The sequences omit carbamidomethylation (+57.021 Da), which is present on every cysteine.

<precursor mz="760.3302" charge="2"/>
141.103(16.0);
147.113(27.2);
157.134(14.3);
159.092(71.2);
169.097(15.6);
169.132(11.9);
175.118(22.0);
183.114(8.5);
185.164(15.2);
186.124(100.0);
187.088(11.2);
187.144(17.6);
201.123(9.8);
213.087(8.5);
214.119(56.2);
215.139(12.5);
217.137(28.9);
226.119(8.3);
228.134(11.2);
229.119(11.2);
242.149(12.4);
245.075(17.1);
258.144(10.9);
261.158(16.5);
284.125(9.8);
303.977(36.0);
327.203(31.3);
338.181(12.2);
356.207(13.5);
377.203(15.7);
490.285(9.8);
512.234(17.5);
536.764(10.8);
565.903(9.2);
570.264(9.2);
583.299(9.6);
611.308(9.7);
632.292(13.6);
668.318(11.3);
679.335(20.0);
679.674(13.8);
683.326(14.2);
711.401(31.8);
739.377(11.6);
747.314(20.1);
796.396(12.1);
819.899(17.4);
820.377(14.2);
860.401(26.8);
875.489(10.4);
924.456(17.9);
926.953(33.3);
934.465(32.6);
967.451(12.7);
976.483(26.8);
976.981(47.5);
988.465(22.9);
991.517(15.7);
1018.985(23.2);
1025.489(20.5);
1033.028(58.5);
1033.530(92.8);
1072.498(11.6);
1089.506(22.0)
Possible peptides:
#1 DEWTQLDM(ox)FYR, probability 99%
Formula: C68H94N16O22S
Calculated monoisotopic mass: 1518.6449 Da
Precursor mass error: +0.6 ppm
Intensity explained: 19%
Precursor neutral mass: 1518.646 Da
Residues whose order the peaks leave open: D1-E2, M8-F9
Fragment ions:
- Imm-W, 159.092
- y6, 860.401
- y7, 988.465
- y1, 175.118
- y8, 1089.506
- y5, 747.314
- y7-CH4SO, 924.456
- b2, 245.075
- y4, 632.292
- y2, 338.181
- y6-CH4SO, 796.396
- y8-NH3, 1072.498

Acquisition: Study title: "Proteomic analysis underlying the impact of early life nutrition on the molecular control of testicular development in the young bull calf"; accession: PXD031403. Sample species: Bos taurus. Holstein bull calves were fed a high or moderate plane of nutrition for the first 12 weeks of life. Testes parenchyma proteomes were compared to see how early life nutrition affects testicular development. Sample details: material: testes parenchyma. Protein digestion was performed with trypsin. Acquired on Q Exactive with HCD.